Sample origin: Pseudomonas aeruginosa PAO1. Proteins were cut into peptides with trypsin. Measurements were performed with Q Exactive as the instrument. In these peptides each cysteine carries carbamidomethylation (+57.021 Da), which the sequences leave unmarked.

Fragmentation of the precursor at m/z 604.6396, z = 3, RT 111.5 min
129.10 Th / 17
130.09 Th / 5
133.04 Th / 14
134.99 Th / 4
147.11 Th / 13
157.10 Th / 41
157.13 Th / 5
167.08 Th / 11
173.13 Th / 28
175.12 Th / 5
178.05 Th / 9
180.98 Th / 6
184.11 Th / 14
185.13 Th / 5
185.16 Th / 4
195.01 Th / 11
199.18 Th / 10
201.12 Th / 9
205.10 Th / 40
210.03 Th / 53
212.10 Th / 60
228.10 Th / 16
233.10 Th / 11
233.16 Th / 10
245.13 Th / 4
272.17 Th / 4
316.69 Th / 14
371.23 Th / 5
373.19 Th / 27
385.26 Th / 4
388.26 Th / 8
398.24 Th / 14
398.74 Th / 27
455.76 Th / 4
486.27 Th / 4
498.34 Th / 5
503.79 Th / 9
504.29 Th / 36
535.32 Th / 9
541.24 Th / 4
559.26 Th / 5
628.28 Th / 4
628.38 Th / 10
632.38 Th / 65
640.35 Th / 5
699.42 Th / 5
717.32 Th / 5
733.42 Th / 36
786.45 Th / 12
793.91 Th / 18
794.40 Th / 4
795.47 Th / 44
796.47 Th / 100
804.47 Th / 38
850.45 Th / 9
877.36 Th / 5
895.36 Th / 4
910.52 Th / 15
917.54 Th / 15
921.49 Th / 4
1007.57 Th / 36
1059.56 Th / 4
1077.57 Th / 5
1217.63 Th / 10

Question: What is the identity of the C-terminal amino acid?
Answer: It is lysine (K).

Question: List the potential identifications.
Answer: TMGSTVSACLATPFQIK
Conf.: very high, 99%

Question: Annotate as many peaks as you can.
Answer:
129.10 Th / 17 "y1-H2O"
130.09 Th / 5 "y1-NH3"
133.04 Th / 14 "imm(C(cam))"
134.99 Th / 4 "unassigned"
147.11 Th / 13 "y1"
157.10 Th / 41 "unassigned"
157.13 Th / 5 "unassigned"
167.08 Th / 11 "unassigned"
173.13 Th / 28 "unassigned"
175.12 Th / 5 "unassigned"
178.05 Th / 9 "unassigned"
180.98 Th / 6 "unassigned"
184.11 Th / 14 "unassigned"
185.13 Th / 5 "unassigned"
185.16 Th / 4 "unassigned"
195.01 Th / 11 "unassigned"
199.18 Th / 10 "unassigned"
201.12 Th / 9 "unassigned"
205.10 Th / 40 "a2"
210.03 Th / 53 "unassigned"
212.10 Th / 60 "unassigned"
228.10 Th / 16 "unassigned"
233.10 Th / 11 "b2"
233.16 Th / 10 "unassigned"
245.13 Th / 4 "unassigned"
272.17 Th / 4 "unassigned"
316.69 Th / 14 "y5^2+"
371.23 Th / 5 "y3-NH3"
373.19 Th / 27 "internal PFQ"
385.26 Th / 4 "unassigned"
388.26 Th / 8 "y3"
398.24 Th / 14 "unassigned"
398.74 Th / 27 "unassigned"
455.76 Th / 4 "unassigned"
486.27 Th / 4 "internal PFQI"
498.34 Th / 5 "unassigned"
503.79 Th / 9 "unassigned"
504.29 Th / 36 "unassigned"
535.32 Th / 9 "y4"
541.24 Th / 4 "unassigned"
559.26 Th / 5 "b6-H2O"
628.28 Th / 4 "unassigned"
628.38 Th / 10 "unassigned"
632.38 Th / 65 "y5"
640.35 Th / 5 "unassigned"
699.42 Th / 5 "unassigned"
717.32 Th / 5 "b8-H2O"
733.42 Th / 36 "y6"
786.45 Th / 12 "y7-H2O"
793.91 Th / 18 "unassigned"
794.40 Th / 4 "unassigned"
795.47 Th / 44 "unassigned"
796.47 Th / 100 "unassigned"
804.47 Th / 38 "y7"
850.45 Th / 9 "unassigned"
877.36 Th / 5 "b9-H2O"
895.36 Th / 4 "b9"
910.52 Th / 15 "unassigned"
917.54 Th / 15 "y8"
921.49 Th / 4 "unassigned"
1007.57 Th / 36 "unassigned"
1059.56 Th / 4 "y9-H2O"
1077.57 Th / 5 "y9"
1217.63 Th / 10 "y11-H2O"

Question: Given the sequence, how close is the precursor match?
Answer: The expected m/z is 604.6392, making the error +0.7 ppm.